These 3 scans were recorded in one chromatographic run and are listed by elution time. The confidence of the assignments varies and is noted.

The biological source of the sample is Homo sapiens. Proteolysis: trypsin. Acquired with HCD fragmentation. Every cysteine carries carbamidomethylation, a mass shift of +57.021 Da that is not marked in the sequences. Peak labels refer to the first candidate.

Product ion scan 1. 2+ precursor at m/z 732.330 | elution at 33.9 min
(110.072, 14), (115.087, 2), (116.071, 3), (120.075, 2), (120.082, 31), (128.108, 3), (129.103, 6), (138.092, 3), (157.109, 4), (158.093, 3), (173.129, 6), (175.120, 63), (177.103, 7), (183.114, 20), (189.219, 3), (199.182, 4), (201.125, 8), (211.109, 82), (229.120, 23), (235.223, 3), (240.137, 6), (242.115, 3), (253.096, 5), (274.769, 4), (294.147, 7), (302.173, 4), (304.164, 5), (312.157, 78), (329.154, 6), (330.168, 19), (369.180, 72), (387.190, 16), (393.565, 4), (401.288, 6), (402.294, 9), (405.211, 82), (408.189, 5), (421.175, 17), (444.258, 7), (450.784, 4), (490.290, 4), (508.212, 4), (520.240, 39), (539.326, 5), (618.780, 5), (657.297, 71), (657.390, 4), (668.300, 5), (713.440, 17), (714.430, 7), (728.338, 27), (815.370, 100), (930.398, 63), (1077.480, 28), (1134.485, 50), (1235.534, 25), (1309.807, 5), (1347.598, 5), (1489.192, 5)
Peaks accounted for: y1 at 175.120, y2 at 304.164, y3 at 405.211, y4 at 520.240, y5 at 657.297, y6 at 728.338, y7 at 815.370, y7 2+ at 408.189, y8 at 930.398, y10 at 1134.485, y11 at 1235.534, b2 at 229.120, b3 at 330.168, b4 at 387.190, y1-H2O at 157.109, y1-NH3 at 158.093, b2-H2O at 211.109, b3-H2O at 312.157, b4-H2O at 369.180, a2 at 201.125, a3 at 302.173, internal HD at 253.096, internal TGFD at 421.175, Imm-H at 110.072, Imm-F at 120.082
Sequences that fit:
  [Acetyl]-SVTGFDSAHDTER, probability 99%

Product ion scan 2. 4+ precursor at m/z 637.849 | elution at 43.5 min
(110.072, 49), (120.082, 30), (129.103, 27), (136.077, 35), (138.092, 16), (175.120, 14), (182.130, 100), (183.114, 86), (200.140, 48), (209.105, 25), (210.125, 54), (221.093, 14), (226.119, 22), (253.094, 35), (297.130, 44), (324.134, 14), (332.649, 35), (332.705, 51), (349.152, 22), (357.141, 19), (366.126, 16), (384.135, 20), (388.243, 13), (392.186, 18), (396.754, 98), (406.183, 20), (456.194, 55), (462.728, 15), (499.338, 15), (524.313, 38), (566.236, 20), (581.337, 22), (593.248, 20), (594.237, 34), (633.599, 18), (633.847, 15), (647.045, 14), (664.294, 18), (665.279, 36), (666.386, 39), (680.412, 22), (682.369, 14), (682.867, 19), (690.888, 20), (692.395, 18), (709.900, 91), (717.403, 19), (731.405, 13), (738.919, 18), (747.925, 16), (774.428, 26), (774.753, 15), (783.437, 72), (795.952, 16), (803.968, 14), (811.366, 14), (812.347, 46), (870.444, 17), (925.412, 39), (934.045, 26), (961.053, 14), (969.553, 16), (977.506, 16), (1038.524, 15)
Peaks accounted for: y4 at 499.338, y6 2+ at 396.754, y11 2+ at 690.888, y13 2+ at 803.968, y15 2+ at 934.045, y16 2+ at 969.553, y17 3+ at 692.395, y19 3+ at 774.428, y1-H2O at 129.103, y6-NH3 2+ at 388.243, y11-NH3 2+ at 682.369, y12-NH3 2+ at 738.919, y16-NH3 2+ at 961.053, b2-H2O at 210.125, b4-H2O at 456.194, b5-H2O at 593.248, b5-NH3 at 594.237, b5-H2O 2+ at 297.130, b6-H2O at 664.294, b6-NH3 at 665.279, b6-H2O 2+ at 332.649, b7-H2O at 811.366, b7-NH3 at 812.347, b7-H2O 2+ at 406.183, b8-H2O 2+ at 462.728, b9-NH3 at 1038.524, b15-NH3 2+ at 870.444, a2 at 200.140, precursor-NH3 4+ at 633.599, internal HA at 209.105, internal DH at 253.094, internal DHA at 324.134, internal MDH at 384.135, Imm-H at 110.072, Imm-F at 120.082, precursor-NH3 4+ M+1 at 633.847, y11-NH3 2+ M+1 at 682.867
Sequences that fit:
  QVMDHAFLLLSSEREHRRPVK, probability 90%

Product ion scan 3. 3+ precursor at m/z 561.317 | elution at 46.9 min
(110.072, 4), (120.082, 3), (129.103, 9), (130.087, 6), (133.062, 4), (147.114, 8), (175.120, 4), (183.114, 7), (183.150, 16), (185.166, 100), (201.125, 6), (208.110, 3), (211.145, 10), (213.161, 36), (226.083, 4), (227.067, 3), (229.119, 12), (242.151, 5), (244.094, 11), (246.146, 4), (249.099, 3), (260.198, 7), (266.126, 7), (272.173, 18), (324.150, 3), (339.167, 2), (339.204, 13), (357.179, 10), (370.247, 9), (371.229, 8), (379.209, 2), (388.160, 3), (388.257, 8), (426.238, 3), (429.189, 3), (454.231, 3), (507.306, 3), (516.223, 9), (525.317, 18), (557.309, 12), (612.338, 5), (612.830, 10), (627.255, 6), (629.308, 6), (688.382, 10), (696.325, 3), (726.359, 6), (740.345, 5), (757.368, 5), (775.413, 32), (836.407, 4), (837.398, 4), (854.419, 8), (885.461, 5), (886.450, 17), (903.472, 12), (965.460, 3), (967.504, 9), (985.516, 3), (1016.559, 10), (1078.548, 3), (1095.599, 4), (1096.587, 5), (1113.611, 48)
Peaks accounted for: y1 at 147.114, y2 at 260.198, y3 at 388.257, y4 at 525.317, y5 at 688.382, y6 at 775.413, y7 at 903.472, y8 at 1016.559, y9 at 1113.611, y9 2+ at 557.309, b2 at 213.161, y1-H2O at 129.103, y1-NH3 at 130.087, y3-H2O at 370.247, y3-NH3 at 371.229, y4-H2O at 507.306, y6-H2O 2+ at 379.209, y7-H2O at 885.461, y7-NH3 at 886.450, y9-H2O at 1095.599, y9-NH3 at 1096.587, y10-H2O 2+ at 612.338, y10-NH3 2+ at 612.830, a2 at 185.166, internal PL-CO at 183.150, internal LN[Deamidated]-CO at 201.125, internal PL at 211.145, internal LN[Deamidated] at 229.119, internal LQ at 242.151, internal N[Deamidated]Q at 244.094, internal HQ at 266.126, internal QPL at 339.204, internal LN[Deamidated]Q at 357.179, internal PLQS at 426.238, internal YHQ at 429.189, internal LN[Deamidated]QP at 454.231, internal QSYH at 516.223, internal PLQSYH at 726.359, Imm-H at 110.072
Sequences that fit:
  LVLN[Deamidated]QPLQSYHQLK, probability 55%
  LVLNQ[Deamidated]PLQSYHQLK, probability 40%
The doubt is over which residue is modified.